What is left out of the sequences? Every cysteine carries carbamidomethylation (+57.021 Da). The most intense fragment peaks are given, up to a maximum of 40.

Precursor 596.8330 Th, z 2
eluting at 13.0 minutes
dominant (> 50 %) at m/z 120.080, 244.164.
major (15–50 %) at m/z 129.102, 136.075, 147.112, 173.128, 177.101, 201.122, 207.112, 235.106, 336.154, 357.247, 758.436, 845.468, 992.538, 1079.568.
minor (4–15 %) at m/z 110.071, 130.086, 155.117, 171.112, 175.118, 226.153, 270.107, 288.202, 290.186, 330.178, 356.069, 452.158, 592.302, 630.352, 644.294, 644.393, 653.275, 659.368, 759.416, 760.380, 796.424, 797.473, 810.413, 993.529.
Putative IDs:
- LSFSNSTVLPK [0.99]
Mods: none
Molecular formula: C54H89N13O17
Monoisotopic mass: 1191.6499 Da
Bonds covered: 8 of 10
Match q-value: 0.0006
From protein: RRM domain-containing protein (DDB_G0275365, Q553T2)
Observed mass: 1191.651 Da
Order taken from the database: S6-V8
Fragment assignments: 147.112 y1, 244.164 y2, 357.247 y3, 644.393 y6, 758.436 y7, 845.468 y8, 992.538 y9, 1079.568 y10, 201.122 b2, 129.102 y1-H2O, 130.086 y1-NH3, 226.153 y2-H2O, 330.178 b3-H2O, 173.128 a2, 207.112 SF-CO internal, 235.106 SF internal, 120.080 imm. F

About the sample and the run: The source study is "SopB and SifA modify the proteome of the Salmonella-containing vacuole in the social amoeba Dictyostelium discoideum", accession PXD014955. The study covers Dictyostelium discoideum and Salmonella enterica subsp. enterica serovar Typhimurium str. 14028S. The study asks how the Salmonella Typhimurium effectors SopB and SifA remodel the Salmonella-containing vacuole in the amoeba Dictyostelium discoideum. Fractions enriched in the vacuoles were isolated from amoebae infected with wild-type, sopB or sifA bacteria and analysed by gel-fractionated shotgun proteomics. Peptides were generated by digestion with trypsin. Acquired on Q Exactive with HCD.